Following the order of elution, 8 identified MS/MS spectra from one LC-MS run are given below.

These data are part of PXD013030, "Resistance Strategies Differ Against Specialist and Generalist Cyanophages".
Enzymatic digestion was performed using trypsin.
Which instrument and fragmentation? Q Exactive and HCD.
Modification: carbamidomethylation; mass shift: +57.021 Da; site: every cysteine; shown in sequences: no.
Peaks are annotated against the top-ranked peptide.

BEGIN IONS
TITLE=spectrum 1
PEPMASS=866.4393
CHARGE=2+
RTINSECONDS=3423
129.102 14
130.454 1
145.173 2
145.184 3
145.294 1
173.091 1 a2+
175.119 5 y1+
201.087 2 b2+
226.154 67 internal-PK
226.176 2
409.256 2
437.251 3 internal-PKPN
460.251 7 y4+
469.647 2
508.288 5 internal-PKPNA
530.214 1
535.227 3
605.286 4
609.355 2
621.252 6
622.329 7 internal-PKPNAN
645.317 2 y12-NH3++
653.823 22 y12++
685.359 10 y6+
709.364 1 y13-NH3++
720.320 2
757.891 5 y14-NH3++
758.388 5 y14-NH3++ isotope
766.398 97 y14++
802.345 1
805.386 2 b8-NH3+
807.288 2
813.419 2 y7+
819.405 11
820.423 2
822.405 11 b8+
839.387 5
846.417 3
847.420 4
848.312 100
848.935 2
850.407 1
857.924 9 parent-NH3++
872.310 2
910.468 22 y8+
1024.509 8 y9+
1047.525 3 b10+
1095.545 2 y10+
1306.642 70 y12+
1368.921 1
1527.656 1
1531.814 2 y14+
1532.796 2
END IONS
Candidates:
- AEPKPNANPQPQPTSR: 0.99
Modified residues: none
Chemical formula: C73H118N24O25
Calculated mass: 1730.8700 Da

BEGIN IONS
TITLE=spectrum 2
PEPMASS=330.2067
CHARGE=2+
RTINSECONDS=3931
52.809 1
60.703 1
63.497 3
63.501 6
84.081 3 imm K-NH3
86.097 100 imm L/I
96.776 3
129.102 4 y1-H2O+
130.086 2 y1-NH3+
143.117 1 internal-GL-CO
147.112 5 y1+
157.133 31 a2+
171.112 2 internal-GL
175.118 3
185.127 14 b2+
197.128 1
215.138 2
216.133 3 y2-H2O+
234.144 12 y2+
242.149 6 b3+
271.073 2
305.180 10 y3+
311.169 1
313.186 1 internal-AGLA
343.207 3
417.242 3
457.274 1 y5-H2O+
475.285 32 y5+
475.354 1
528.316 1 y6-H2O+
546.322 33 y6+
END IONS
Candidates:
- LAGLASK: 0.99
Modified residues: none
Chemical formula: C29H54N8O9
Calculated mass: 658.4014 Da

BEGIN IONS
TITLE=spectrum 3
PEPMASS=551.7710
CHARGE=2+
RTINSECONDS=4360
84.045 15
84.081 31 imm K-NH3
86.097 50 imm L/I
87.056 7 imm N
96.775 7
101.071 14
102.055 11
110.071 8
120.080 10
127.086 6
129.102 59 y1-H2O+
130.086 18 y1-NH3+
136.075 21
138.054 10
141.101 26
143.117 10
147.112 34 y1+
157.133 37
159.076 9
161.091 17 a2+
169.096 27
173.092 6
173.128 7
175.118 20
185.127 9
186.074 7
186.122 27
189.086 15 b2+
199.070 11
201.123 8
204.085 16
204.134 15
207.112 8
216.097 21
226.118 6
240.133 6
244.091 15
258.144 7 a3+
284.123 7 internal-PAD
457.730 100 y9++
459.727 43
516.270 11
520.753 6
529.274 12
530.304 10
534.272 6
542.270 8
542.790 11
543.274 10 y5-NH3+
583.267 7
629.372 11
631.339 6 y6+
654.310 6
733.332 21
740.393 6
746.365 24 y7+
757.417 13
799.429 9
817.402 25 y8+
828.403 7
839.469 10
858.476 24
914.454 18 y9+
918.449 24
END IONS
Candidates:
- TSPADADANLK: 0.99
Modified residues: none
Chemical formula: C45H75N13O19
Calculated mass: 1101.5302 Da

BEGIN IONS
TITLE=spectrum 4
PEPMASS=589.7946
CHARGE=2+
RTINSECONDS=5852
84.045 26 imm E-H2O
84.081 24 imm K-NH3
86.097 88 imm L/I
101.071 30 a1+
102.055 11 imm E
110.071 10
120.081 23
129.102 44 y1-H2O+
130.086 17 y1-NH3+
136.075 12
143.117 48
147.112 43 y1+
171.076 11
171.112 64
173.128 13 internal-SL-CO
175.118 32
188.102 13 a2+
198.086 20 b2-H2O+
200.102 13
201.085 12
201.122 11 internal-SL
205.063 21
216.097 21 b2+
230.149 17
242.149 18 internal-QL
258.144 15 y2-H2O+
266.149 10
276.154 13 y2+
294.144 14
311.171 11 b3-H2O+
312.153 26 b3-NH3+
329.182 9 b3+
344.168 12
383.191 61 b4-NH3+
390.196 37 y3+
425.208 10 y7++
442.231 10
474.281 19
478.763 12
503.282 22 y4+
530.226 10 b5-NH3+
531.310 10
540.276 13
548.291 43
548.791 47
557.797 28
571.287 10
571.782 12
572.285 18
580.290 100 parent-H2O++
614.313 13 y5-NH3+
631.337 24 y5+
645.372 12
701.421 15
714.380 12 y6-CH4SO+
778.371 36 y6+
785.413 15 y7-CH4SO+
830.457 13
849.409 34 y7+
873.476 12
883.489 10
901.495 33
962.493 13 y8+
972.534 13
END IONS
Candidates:
- QSLAM[+15.9949]QLNEK selected as M+1: 0.90
Modified residues: oxidation on M5
Chemical formula: C48H84N14O18S
Calculated mass: 1176.5809 Da

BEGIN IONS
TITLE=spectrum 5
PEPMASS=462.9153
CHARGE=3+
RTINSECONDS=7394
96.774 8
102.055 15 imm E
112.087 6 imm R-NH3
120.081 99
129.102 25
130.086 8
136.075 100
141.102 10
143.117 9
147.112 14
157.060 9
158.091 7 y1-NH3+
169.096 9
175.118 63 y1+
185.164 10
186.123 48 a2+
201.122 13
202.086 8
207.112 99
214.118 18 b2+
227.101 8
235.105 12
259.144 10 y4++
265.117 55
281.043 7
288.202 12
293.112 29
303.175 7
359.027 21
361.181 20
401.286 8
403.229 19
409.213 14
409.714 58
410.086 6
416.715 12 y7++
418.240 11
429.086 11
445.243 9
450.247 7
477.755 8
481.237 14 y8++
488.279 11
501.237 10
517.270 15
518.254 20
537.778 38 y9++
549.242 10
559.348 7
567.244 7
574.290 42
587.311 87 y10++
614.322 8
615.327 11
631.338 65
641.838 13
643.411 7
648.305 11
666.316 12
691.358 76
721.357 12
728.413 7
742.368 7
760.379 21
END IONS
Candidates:
- NVVLELSDGERR: 0.99
Modified residues: none
Chemical formula: C57H99N19O21
Calculated mass: 1385.7263 Da

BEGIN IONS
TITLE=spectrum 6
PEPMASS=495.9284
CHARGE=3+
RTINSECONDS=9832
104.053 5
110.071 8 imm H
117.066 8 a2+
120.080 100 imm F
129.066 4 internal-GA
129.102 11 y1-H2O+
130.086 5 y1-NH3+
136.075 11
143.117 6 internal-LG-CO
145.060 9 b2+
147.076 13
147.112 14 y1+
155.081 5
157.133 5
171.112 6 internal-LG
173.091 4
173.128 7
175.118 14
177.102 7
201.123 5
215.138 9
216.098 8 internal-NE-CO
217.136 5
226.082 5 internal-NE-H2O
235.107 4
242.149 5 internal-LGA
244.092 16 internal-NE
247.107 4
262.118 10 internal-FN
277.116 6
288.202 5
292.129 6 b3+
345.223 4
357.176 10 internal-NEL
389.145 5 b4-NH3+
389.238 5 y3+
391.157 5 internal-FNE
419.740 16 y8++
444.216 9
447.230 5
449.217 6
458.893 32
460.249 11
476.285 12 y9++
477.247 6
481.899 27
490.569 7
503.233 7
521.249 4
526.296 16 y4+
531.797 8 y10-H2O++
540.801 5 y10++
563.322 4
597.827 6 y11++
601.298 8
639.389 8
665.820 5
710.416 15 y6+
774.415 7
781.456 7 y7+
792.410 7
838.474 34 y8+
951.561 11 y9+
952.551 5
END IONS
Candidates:
- SGFNELGAAIHLEK: 0.99
Modified residues: none
Chemical formula: C66H104N18O21
Calculated mass: 1484.7623 Da

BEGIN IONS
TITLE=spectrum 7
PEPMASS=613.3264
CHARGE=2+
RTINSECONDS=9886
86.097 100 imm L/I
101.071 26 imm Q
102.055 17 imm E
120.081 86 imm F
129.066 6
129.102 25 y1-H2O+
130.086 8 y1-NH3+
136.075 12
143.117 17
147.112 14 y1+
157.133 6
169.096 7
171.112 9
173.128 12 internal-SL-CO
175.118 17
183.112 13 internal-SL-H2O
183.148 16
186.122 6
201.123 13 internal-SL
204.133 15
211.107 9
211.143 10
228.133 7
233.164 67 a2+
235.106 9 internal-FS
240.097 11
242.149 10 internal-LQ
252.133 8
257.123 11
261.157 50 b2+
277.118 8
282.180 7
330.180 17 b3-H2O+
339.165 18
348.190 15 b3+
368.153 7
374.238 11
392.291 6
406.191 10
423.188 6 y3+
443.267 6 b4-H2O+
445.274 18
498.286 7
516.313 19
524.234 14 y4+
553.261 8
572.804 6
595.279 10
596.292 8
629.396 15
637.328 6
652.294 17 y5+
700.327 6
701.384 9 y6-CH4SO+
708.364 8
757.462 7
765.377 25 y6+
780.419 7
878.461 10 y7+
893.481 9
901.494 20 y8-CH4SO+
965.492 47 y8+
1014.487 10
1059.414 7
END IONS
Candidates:
- LFSLLQTM[+15.9949]EK: 0.99
Modified residues: oxidation on M8
Chemical formula: C55H92N12O17S
Calculated mass: 1224.6424 Da

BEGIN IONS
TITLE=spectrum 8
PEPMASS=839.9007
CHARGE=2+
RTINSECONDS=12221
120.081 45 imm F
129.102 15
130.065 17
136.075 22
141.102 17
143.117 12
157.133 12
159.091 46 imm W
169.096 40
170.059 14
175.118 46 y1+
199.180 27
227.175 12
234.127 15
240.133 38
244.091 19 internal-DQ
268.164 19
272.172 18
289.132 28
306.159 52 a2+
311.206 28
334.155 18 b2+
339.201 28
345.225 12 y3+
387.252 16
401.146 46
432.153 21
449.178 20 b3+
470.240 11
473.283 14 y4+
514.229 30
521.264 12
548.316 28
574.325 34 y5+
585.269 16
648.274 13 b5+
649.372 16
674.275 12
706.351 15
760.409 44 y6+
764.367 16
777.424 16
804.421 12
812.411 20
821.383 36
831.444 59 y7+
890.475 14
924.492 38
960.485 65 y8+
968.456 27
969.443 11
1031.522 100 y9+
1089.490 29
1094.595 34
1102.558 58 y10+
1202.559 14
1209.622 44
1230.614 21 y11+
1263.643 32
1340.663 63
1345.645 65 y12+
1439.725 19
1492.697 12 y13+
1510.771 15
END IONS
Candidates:
- WFDQAAEAWTQAVR: 0.99
Modified residues: none
Chemical formula: C77H107N21O22
Calculated mass: 1677.7900 Da
Another precursor seems to contribute: APAVMDGLFQTPIYR/2 at m/z 839.94, with b2+ 169.096, b3+ 240.133, b4+ 339.201, b5+ 470.240, y4+ 548.316, b6+ 585.269, y6+ 777.424, y7+ 924.492, y9+ 1094.595, y10+ 1209.622, y11+ 1340.663, y12+ 1439.725, y13+ 1510.771